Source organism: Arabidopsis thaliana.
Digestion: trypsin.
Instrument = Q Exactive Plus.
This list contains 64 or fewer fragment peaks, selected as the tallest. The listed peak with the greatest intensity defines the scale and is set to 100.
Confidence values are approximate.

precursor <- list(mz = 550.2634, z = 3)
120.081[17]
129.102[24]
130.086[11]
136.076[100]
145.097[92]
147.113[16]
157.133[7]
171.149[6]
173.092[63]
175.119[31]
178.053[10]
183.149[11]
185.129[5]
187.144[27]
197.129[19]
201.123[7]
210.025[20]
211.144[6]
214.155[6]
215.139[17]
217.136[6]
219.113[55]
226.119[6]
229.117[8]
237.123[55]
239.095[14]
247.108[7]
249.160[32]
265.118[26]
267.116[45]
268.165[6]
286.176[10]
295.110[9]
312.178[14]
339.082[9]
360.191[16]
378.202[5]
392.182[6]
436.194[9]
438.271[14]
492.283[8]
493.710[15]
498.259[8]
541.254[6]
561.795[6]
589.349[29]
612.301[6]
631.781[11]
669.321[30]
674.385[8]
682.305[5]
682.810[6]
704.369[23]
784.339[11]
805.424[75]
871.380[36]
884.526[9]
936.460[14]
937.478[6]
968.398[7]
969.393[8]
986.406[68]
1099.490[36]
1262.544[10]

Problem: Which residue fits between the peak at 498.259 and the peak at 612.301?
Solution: Observed difference: 114.042. Matching residue: asparagine (N). Residue mass: 114.043.

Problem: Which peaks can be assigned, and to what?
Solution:
  175.119 y1
  312.178 y2
  498.259 y3
  612.301 y4
  669.321 y5
  871.380 y7
  436.194 y7^2+
  986.406 y8
  493.710 y8^2+
  1099.490 y9
  1262.544 y10
  631.781 y10^2+
  682.305 y11^2+
  173.092 b2
  286.176 b3
  968.398 y8-H2O
  268.165 b3-H2O
  145.097 a2
  157.133 int(AL-CO)
  185.129 int(AL)
  187.144 int(LT-CO)
  197.129 int(LT-H2O)
  201.123 int(ID-CO)
  215.139 int(LT)
  229.117 int(ID)
  237.123 int(TY-CO)
  247.108 int(TY-H2O)
  265.118 int(TY)
  360.191 int(LTY-H2O)
  378.202 int(LTY)
  392.182 int(YID)
  136.076 immonium Y
  682.810 y11^2+ isotope
  969.393 y8-H2O isotope

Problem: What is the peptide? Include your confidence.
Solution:
  TALTYIDSDGNWHR: 99%

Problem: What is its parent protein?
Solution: ATPase 1, plasma membrane-type (AHA1, P20649), residues 407 to 420; number of other genes with the same peptide: 3.

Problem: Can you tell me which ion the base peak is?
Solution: That peak, m/z 136.076, is immonium Y: the immonium ion of tyrosine.

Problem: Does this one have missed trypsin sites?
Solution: None were missed.